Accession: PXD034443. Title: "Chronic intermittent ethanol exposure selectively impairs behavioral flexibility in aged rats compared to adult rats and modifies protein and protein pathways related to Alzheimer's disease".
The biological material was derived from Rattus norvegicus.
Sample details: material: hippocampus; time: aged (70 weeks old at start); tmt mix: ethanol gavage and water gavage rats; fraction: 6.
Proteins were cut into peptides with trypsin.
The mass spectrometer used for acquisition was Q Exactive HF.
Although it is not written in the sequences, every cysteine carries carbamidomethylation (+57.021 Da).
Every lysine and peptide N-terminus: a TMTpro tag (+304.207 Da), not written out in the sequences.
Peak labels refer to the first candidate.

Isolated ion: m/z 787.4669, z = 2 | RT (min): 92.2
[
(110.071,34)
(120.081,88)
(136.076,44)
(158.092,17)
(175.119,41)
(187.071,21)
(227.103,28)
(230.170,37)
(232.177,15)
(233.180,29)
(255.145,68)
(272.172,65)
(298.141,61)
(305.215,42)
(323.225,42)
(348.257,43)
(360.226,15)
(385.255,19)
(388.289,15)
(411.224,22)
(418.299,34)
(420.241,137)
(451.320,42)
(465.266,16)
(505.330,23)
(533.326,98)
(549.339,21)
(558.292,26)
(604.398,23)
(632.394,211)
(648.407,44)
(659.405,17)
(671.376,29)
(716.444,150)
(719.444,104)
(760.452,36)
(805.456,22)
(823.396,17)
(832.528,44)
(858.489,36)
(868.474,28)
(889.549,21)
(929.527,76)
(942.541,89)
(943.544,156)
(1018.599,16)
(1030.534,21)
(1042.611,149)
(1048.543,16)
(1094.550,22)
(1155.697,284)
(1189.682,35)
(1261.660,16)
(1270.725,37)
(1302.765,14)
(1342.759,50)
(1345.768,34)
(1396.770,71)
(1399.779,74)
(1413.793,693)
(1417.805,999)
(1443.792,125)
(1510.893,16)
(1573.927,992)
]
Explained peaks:
175.119 → y1 +R
272.172 → y2 +P
385.255 → y3 +L
716.444 → y6 +ALF
942.541 → y8 +PE
420.241 → b1 +D
533.326 → b2 +I
632.394 → b3 +V
858.489 → b5 +PE
929.527 → b6 +A
1042.611 → b7 +L
1189.682 → b8 +F
1302.765 → b9 +L
158.092 → y1-NH3
255.145 → y2-NH3
505.330 → a2
604.398 → a3
1573.927 → parent
298.141 → int(PEA)
411.224 → int(PEAL)
558.292 → int(PEALF)
671.376 → int(PEALFL)
120.081 → Imm-F
305.215 → intact tag
Best match: DIVPEALFLPR (99%)
Mods: only the fixed ones
Molecular formula: C68[13C]7H121N15[15N]2O19
Stretches of unproven order: P4-E5